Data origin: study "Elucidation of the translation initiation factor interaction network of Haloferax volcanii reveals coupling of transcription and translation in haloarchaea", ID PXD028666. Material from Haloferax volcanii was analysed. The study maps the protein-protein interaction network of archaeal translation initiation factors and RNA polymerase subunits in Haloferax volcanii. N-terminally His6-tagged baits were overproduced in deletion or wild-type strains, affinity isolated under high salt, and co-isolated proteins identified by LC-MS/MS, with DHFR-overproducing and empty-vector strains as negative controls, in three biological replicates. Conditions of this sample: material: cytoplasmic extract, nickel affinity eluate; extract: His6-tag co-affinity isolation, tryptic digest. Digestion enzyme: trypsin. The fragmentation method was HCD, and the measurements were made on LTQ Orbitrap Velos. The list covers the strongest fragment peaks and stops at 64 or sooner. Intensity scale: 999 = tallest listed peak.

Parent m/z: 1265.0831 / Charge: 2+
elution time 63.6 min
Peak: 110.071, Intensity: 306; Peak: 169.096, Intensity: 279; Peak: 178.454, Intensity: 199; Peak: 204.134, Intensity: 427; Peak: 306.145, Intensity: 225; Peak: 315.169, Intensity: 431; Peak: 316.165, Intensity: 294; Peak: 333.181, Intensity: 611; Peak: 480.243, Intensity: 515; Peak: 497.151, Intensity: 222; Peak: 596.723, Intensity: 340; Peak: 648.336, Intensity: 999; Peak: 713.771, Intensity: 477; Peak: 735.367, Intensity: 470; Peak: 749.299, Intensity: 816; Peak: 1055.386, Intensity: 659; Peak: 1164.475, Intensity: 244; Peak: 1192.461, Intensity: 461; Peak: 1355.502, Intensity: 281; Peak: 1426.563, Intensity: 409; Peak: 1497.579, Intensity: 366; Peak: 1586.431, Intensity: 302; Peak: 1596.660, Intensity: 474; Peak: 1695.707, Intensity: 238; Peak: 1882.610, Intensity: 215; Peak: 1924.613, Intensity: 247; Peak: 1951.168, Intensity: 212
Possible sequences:
  TVDQDHEDDHYAAVVVSPAFEGK: 0.99
PTMs: none
Chemical formula: C110H161N29O40
Theoretical neutral mass: 2528.1456 Da
Explained intensity: 82%
Taxon: Haloferax volcanii
Observed mass: 2528.152 Da
Peak identities: 648.336 y6; 749.299 b13^2+; 1055.386 b9; 333.181 y3; 480.243 y4; 713.771 b12^2+; 1596.660 b14; 735.367 y7; 1192.461 b10; 315.169 y3-H2O; 204.134 y2; 1426.563 b12; 1497.579 b13; 110.071 imm(H); 316.165 internal-PAF; 1355.502 b11; 169.096 internal-PA; 1695.707 b15; 306.145 internal-YAA